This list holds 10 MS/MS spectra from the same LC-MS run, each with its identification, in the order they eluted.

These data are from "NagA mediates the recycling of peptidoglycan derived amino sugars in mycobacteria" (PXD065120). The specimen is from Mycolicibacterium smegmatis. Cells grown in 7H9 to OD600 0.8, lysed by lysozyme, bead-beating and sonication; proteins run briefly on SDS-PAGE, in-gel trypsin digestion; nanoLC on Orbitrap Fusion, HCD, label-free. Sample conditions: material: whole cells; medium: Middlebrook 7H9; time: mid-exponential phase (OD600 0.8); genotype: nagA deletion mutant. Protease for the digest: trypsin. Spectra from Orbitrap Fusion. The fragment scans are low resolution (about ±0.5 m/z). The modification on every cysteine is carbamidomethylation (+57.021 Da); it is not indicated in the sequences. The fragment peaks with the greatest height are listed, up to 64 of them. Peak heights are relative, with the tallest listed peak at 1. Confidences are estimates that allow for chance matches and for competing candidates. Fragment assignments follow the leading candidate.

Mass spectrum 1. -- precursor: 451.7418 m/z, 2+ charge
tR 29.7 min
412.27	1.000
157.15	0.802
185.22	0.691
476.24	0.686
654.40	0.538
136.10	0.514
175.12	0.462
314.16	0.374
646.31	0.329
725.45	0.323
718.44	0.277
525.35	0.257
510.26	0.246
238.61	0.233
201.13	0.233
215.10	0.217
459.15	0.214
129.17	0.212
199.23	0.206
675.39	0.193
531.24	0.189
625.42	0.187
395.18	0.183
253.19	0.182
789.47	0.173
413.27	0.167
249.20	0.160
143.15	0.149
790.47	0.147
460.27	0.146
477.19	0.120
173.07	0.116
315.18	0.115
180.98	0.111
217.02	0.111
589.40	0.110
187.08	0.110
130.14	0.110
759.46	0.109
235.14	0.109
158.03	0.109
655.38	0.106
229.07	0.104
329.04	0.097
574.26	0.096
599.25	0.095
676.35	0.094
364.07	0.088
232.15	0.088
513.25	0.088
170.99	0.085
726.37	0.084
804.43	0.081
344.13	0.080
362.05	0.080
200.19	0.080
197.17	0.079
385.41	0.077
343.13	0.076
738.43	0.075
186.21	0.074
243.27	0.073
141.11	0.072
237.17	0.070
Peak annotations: y1 +R = 175.12 | y2 +G = 232.15 | y4 +PM(+15.99) = 476.24 | y4++ = 238.61 | y5 +I = 589.40 | y6 +E = 718.44 | y7 +A = 789.47 | b2 +LA = 185.22 | b3 +E = 314.16 | a2 = 157.15 | y4 13C = 477.19
Candidates, best first:
- LAEIPM(+15.99)GR 0.99

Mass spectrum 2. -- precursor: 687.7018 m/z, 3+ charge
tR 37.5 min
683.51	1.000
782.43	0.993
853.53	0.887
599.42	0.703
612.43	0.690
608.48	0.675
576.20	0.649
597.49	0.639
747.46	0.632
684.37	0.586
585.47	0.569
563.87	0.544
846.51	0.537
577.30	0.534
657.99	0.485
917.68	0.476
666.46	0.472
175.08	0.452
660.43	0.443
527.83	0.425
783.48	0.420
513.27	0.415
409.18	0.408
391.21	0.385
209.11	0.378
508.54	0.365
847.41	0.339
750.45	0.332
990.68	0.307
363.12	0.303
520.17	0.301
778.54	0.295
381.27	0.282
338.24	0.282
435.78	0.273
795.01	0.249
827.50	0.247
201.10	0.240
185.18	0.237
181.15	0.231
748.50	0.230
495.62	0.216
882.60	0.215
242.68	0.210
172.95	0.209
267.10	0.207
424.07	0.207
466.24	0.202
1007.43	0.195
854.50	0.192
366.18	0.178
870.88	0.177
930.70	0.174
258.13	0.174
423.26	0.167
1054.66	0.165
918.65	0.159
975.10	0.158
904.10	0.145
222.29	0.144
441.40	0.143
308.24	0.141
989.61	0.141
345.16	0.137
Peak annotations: y1 +R = 175.08 | y5 = 577.30 | y7 +AV = 747.46 | y8 +V = 846.51 | y9 +A = 917.68 | y10 +H = 1054.66 | y10++ = 527.83 | y16+++ = 597.49 | b2 +EA = 201.10 | b4 +AH = 409.18 | b7 +EVI = 750.45 | b9 +KE = 1007.43 | b11++ +HA = 608.48 | b12++ +V = 657.99 | b15++ +AVA = 778.54 | b17++ +LA = 870.88 | b4-H2O = 391.21 | y7 13C = 748.50 | y8 13C = 847.41 | y9 13C = 918.65
Candidates, best first:
- EAAHEVIKEHAVAVALAM(+15.99)R 0.99

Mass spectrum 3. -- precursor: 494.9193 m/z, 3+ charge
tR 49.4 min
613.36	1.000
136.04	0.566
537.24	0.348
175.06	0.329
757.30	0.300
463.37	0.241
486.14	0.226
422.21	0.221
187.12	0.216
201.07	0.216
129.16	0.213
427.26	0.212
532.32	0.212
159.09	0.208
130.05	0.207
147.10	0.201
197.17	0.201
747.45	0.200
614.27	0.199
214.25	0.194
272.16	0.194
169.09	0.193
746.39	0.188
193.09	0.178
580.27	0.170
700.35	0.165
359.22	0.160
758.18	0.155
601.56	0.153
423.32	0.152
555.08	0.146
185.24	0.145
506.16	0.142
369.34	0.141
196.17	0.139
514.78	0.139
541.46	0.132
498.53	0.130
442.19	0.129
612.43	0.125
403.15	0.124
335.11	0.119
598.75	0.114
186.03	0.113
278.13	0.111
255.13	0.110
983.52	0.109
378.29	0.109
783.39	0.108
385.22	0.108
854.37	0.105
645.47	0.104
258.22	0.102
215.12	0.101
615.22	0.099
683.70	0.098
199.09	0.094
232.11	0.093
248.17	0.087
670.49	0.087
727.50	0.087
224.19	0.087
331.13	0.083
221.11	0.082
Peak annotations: y1 +K = 147.10 | y2 +T = 248.17 | y3 +S = 335.11 | y4 +S = 422.21 | y5 +D = 537.24 | y6 +Y = 700.35 | y7 +G = 757.30 | b2 +DR = 272.16 | b3 +I = 385.22 | b3++ = 193.09 | b5 +LD = 613.36 | b7 +IG = 783.39 | b2-NH3 = 255.13 | Imm-Y = 136.04 | b5 13C = 614.27 | y7 13C = 758.18
Candidates, best first:
- DRILDIGYDSSTK 0.99

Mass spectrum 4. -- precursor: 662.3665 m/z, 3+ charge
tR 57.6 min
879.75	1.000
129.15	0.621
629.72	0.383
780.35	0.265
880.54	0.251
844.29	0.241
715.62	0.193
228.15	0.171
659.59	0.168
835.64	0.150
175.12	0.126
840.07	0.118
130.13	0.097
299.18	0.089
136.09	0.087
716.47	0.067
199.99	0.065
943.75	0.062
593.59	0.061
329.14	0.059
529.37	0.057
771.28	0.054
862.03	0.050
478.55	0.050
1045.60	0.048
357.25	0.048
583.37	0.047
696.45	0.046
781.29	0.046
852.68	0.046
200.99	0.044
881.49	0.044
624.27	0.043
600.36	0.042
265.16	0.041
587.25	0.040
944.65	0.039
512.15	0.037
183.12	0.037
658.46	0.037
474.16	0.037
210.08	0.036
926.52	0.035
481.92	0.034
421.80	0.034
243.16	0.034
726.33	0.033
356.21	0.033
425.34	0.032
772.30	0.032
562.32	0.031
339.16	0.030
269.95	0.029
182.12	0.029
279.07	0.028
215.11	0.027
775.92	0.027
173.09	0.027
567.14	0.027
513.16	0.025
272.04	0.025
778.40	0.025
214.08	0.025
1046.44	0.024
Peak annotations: y1 +R = 175.12 | y4 +PTR = 529.37 | y5 +A = 600.36 | y12++ = 715.62 | y13++ +E = 780.35 | y14++ +Q = 844.29 | y15++ +A = 879.75 | y16++ +K = 943.75 | y16+++ = 629.72 | b2 +VK = 228.15 | b3 +A = 299.18 | y5-NH3 = 583.37 | y6-NH3 = 696.45
Candidates, best first:
- VKAQEIMTELEIAPTRR 0.99

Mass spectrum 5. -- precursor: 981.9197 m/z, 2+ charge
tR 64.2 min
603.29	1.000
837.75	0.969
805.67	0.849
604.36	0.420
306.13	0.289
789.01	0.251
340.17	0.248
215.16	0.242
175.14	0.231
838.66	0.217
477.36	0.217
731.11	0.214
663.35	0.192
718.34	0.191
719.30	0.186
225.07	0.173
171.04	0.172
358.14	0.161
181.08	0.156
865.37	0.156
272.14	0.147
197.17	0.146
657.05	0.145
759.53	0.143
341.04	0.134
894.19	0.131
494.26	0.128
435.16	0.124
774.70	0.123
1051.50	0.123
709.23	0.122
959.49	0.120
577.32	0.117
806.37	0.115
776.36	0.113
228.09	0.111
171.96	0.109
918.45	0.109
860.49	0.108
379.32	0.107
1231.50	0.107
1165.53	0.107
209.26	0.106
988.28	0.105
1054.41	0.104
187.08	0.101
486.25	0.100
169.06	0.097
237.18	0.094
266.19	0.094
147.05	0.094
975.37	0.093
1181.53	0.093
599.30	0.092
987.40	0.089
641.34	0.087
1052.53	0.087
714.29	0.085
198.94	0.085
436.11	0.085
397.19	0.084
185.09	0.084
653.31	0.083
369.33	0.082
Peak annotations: y1 +R = 175.14 | y2 +M = 306.13 | y3 +E = 435.16 | y5 +PA = 603.29 | y6 +D = 718.34 | y7 +M(+15.99) = 865.37 | y8 +W = 1051.50 | y9 +N = 1165.53 | b3 +EID = 358.14 | b5 +AG = 486.25 | b2-H2O = 225.07 | b3-H2O = 340.17 | a2 = 215.16 | y5 13C = 604.36 | y8 13C = 1052.53
Candidates, best first:
- EIDAGPTNNWM(+15.99)DPAEMR 0.99

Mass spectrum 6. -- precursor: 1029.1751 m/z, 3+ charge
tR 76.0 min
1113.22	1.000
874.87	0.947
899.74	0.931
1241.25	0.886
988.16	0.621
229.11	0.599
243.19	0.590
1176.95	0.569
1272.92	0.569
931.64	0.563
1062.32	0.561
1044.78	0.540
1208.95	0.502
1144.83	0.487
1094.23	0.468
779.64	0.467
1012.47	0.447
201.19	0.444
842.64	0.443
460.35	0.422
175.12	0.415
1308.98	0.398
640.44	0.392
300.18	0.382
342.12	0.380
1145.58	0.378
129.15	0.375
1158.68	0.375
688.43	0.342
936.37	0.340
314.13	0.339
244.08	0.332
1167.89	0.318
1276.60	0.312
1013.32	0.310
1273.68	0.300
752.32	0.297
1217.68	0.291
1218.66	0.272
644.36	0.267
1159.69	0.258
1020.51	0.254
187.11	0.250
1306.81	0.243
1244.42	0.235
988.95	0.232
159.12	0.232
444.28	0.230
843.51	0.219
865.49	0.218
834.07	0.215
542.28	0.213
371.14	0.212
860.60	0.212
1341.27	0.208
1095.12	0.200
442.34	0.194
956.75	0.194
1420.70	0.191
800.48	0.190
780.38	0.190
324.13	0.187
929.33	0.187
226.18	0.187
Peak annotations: y1 +R = 175.12 | y3++ +M(+15.99)E = 226.18 | y15++ = 874.87 | y16++ +N = 931.64 | y17++ +L = 988.16 | y18++ +L = 1044.78 | y19++ +V = 1094.23 | y20++ +T = 1144.83 | y21++ +Q = 1208.95 | y22++ +A = 1244.42 | y23++ +G = 1272.92 | b2 +EV = 229.11 | b3 +I = 342.12 | b5 +EA = 542.28 | y15-H2O++ = 865.49 | b3-H2O = 324.13 | b8-H2O = 780.38 | a2 = 201.19 | a3 = 314.13 | y26-NH3++ or y26-H2O++ = 1420.70
Candidates, best first:
- EVIEAGAQTVLLNPTGVDVAEDREQM(+15.99)ER 0.90

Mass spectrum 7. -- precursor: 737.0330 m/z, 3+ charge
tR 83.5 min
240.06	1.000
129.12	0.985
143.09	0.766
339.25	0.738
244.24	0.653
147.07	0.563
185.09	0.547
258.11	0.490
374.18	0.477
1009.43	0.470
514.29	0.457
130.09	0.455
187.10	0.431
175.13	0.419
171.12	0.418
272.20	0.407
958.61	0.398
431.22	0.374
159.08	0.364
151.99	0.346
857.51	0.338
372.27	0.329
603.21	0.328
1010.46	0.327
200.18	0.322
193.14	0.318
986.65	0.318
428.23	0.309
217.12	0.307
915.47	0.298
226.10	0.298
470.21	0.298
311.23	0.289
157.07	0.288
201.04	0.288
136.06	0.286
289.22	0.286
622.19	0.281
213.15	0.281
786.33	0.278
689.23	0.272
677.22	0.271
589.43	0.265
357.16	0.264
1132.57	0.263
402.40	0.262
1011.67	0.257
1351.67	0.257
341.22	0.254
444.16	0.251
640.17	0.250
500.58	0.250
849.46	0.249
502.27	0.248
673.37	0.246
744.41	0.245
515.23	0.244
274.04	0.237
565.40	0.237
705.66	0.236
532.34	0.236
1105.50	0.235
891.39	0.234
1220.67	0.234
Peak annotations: y1 +K = 147.07 | y2 +P = 244.24 | y3 +K = 372.27 | y5 +AA = 514.29 | y7 +TE = 744.41 | y8 +L = 857.51 | y9 +T = 958.61 | y10 +F = 1105.50 | y11 +D = 1220.67 | y12 +M = 1351.67 | y16++ = 891.39 | b2 +EQ = 258.11 | b3 +V = 357.16 | b4 +A = 428.23 | b12++ = 677.22 | y1-H2O = 129.12 | y2-H2O = 226.10 | b2-H2O = 240.06
Candidates, best first:
- EQVAGPFEMDFTLTEAAKPK 0.99

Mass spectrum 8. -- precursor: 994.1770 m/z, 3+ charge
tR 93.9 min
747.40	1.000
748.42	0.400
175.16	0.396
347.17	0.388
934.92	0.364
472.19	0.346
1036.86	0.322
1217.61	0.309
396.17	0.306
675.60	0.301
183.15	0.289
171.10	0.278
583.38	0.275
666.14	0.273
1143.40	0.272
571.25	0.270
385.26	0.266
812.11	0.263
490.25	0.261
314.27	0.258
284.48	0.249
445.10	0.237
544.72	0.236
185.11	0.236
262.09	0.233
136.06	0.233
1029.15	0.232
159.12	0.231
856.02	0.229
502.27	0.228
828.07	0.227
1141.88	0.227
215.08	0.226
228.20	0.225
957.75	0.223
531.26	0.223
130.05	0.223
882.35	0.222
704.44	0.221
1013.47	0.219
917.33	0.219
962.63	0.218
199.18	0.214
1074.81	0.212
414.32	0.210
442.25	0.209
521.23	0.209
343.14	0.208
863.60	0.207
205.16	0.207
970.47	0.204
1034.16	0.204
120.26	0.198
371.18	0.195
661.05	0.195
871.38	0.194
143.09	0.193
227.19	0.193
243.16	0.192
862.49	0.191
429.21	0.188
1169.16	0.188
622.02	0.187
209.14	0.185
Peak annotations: y1 +R = 175.16 | y4 +AFK = 521.23 | y6 +PE = 747.40 | y7 +D = 862.49 | y10 +QQV = 1217.61 | y15++ = 856.02 | b2 +FG = 205.16 | b3 +G = 262.09 | b5 +ID = 490.25 | b5-H2O = 472.19 | a4 = 347.17 | b6-H2O or y15+++ = 571.25 | b19++ or y16-H2O++ = 882.35 | Imm-Y = 136.06 | y6 13C = 748.42
Candidates, best first:
- FGGIDVVVANAGVASYGSVQQVDPEAFKR 0.90

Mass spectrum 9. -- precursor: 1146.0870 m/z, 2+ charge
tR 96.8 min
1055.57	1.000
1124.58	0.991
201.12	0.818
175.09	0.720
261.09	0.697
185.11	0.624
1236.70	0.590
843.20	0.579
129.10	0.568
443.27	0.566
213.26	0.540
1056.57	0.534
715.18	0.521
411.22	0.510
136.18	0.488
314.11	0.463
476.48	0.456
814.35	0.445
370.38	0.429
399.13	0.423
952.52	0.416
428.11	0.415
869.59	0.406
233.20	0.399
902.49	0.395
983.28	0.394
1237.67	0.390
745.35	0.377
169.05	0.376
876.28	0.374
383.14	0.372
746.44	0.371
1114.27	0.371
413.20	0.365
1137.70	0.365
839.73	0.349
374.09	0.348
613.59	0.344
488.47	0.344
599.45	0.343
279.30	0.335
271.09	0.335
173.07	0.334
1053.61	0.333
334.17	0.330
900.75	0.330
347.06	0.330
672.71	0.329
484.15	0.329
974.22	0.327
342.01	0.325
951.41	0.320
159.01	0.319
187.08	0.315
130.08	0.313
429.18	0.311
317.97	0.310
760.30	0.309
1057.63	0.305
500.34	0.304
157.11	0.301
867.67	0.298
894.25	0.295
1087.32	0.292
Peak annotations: y1 +R = 175.09 | y4 +LST = 476.48 | y8 = 951.41 | y10 +WV = 1236.70 | b2 +TV = 201.12 | b3 +L = 314.11 | b9 = 1055.57 | y1-H2O = 157.11 | a2 = 173.07 | Imm-W = 159.01 | b9 13C = 1056.57 | y10 13C = 1237.67
Candidates, best first:
- TVLRDEEPDWVNTIFLSTR 0.90

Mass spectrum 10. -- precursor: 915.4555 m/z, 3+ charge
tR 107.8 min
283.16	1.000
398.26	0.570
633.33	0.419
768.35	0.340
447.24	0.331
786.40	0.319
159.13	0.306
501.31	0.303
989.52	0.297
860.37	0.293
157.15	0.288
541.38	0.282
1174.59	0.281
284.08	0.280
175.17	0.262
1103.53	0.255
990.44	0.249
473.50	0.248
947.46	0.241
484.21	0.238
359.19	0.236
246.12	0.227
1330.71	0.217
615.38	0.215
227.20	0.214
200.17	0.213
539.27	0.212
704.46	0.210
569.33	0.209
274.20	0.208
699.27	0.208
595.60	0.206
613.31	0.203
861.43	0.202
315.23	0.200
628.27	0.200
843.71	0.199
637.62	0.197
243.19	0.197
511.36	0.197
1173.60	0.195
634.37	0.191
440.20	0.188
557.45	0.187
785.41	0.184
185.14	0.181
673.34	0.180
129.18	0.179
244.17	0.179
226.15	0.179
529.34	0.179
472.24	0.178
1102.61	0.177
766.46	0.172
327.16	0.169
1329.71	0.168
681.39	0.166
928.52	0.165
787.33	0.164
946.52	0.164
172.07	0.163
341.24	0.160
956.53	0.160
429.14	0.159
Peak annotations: y1 +R = 175.17 | y4 +NSA = 447.24 | y6 +AD = 633.33 | y8 +NL = 860.37 | y9 +E = 989.52 | y10 +I = 1102.61 | y11 +A = 1173.60 | y13 +GV = 1329.71 | b7 = 628.27 | b14++ = 637.62 | b18++ = 786.40 | y1-H2O = 157.15 | b5-H2O = 440.20 | b6-H2O = 539.27 | b9-H2O = 766.46 | y2 or b3 = 246.12 | y6 13C = 634.37 | y8 13C = 861.43
Candidates, best first:
- SGTPDVAGVVAM(+15.99)ATAAGVAIENLADNSAR 0.90